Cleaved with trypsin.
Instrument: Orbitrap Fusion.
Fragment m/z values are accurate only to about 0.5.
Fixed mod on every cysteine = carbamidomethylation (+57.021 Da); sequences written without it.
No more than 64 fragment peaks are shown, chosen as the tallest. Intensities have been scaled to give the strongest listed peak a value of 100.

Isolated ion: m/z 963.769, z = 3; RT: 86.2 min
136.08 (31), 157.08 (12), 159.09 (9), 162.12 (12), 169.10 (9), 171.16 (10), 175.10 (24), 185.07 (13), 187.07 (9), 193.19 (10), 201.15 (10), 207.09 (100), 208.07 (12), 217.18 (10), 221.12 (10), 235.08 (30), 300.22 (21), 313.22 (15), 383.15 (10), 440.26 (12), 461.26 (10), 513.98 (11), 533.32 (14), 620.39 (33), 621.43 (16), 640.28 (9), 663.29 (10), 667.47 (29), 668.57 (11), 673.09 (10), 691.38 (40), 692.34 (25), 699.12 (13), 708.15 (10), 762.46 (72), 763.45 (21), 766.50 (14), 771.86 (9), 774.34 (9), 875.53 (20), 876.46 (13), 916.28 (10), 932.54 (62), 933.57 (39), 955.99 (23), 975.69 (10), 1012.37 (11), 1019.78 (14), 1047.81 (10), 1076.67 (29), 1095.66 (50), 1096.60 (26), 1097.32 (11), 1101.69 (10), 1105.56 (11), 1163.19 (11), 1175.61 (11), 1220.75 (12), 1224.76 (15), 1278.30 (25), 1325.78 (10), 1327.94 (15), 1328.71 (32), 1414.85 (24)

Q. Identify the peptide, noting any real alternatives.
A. SFTDDDDALRQANDTEYGLAASAWTR [99%]

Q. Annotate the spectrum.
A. 207.09 (a2) | 762.46 (y7) | 932.54 (y9) | 1095.66 (y10) | 691.38 (y6) | 933.57 (y9 13C) | 620.39 (y5) | 136.08 (Imm-Y) | 235.08 (b2) | 1096.60 (y10 13C) | 175.10 (y1) | 763.45 (y7 13C) | 875.53 (y8) | 621.43 (y5 13C) | 1224.76 (y11) | 533.32 (y4) | 876.46 (y8 13C) | 1012.37 (y18 2+) | 663.29 (b6-H2O) | 1047.81 (y19 2+) | 1325.78 (y12) | 217.18 (b2-H2O) | 159.09 (Imm-W)

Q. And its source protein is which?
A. Betaine-aldehyde dehydrogenase (MSMEI_1625, I7FYK1), residues 393 to 418 (shared; other genes: 1).

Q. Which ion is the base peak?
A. m/z 207.09 is due to a2, that is, the first 2 residues (SF), charge 1+, minus CO.

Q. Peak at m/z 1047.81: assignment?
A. The ion y19 2+ accounts for m/z 1047.81: the last 19 residues (ALRQANDTEYGLAASAWTR), charge 2+.